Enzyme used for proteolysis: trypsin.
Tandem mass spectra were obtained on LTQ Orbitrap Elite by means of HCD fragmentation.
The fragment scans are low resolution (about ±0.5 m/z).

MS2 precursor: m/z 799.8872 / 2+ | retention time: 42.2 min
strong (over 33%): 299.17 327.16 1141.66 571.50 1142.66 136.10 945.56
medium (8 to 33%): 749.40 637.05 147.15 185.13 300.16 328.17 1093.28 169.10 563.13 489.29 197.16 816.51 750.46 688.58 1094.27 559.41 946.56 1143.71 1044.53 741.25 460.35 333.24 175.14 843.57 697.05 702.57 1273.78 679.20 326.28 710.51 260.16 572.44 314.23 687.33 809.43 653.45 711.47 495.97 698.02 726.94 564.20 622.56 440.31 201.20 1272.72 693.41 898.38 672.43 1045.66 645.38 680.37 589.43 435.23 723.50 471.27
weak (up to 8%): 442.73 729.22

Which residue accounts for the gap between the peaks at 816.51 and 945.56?
A gap of 129.05 fits glutamate (E), residue mass 129.04.

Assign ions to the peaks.
147.15  y1
333.24  y2
489.29  y4
645.38  y6
702.57  y7
816.51  y8
945.56  y9
1044.53  y10
1141.66  y11
571.50  y11^2+
1272.72  y12
637.05  y12^2+
327.16  b2
471.27  y4-H2O
299.17  a2
946.56  y9 isotope
1045.66  y10 isotope
1142.66  y11 isotope

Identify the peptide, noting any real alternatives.
YYMPVENGGVGVWK, 99%